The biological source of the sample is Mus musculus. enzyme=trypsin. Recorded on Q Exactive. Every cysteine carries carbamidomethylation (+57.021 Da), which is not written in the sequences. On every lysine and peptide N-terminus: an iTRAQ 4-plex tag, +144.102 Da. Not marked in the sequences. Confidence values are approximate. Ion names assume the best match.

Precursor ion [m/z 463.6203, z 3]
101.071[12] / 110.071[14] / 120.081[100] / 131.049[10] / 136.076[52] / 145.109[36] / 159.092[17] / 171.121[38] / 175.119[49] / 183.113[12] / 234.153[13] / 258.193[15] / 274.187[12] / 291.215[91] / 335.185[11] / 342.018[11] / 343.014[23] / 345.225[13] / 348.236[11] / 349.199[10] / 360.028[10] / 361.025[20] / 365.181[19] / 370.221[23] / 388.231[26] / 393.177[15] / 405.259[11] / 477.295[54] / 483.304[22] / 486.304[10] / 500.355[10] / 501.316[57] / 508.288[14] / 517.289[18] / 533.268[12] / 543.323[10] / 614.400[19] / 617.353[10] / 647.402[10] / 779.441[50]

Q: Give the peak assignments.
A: {"y1": 291.215, "y2": 477.295, "y4": 647.402, "b3": 388.231, "b4": 501.316, "b5": 614.400, "y1-NH3": 274.187, "y8-NH3²⁺": 543.323, "b3-H2O": 370.221, "b4-H2O": 483.304, "imm(Q)": 101.071, "imm(W)": 159.092, "whole tag": 145.109}

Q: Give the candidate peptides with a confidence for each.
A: AATLIQAVWK
Reliability: 99%
Close rivals: nothing close

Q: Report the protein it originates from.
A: Dynein regulatory complex protein 10 (Iqcd, Q9D3V1), residues 400 to 409.

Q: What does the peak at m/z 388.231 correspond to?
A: The signal at m/z 388.231 corresponds to b3, namely the first 3 residues (AAT), charge 1+.